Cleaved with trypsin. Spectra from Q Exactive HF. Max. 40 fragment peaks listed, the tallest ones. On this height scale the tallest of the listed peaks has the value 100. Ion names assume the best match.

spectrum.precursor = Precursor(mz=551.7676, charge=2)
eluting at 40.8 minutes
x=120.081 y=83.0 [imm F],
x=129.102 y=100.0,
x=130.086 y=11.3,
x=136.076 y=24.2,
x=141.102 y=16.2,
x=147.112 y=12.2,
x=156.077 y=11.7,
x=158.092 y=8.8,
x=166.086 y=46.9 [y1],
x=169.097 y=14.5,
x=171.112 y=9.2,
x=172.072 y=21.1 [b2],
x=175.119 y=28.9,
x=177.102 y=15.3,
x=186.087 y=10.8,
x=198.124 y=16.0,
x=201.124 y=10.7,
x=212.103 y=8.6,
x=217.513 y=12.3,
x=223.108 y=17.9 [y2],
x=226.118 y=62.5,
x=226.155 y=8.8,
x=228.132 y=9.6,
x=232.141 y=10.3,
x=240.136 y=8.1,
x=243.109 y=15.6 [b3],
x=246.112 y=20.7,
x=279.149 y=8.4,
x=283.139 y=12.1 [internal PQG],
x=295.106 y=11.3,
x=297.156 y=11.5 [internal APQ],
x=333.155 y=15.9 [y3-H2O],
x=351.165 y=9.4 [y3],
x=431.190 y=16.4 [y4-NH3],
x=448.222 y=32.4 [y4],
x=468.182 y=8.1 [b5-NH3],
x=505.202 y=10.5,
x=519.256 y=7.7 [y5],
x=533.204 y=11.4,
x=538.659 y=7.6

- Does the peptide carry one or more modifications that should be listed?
  None to report.

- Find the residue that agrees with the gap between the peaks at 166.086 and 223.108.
  For a gap of 57.022, the match is glycine (G), with residue mass 57.021.

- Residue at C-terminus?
  The residue is phenylalanine (F).

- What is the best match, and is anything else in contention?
  GNANQVAPQGF
Chance of being right: 99%

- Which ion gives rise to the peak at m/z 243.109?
  It is b3 at m/z 243.109: the first 3 residues (GNA), charge 1+.

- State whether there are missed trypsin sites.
  None were missed.

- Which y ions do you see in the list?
  y1, y2, y3, y4 and y5.

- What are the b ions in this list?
  b2 and b3.